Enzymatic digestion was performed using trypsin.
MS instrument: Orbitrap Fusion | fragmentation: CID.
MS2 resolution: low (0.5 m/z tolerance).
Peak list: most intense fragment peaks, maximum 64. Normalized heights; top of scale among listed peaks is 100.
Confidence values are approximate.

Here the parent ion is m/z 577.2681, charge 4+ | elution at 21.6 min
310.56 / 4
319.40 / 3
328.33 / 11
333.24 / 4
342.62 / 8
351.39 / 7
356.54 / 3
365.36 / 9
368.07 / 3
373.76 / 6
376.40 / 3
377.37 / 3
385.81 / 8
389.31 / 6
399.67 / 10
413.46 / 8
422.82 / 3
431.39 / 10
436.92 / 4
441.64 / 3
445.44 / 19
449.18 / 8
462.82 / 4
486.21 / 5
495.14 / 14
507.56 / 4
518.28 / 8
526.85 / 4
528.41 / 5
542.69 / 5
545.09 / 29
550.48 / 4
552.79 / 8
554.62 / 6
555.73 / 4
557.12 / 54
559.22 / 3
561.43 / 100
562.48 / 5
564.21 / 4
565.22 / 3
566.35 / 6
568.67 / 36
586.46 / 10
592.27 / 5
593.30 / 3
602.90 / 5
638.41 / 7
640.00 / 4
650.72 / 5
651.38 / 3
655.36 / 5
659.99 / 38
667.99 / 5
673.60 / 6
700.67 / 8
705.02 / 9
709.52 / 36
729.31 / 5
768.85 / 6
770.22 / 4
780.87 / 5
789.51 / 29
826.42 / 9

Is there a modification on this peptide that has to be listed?
Yes, this peptide has a TMT 6/10/11-plex tag on the N-terminus, oxidation on M1 and carbamidomethylation on C5.

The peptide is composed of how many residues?
17 residues in total.

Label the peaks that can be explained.
389.31 [y3 +TIR], 518.28 [y4 +E], 655.36 [y5 +H], 328.33 [y5^2], 586.46 [y10^2], 659.99 [y11^2 +F], 709.52 [y12^2 +V], 789.51 [y13^2 +C(+57.02)], 592.27 [b3 +(+229.16)-M(+15.99)TN], 729.31 [b4 +H], 365.36 [b4^2], 445.44 [b5^2 +C(+57.02)], 495.14 [b6^2 +V], 568.67 [b7^2 +F], 826.42 [b12^2]

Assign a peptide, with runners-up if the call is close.
(+229.16)-M(+15.99)TNHC(+57.02)VFSANEDHETIR
Reliability: 99%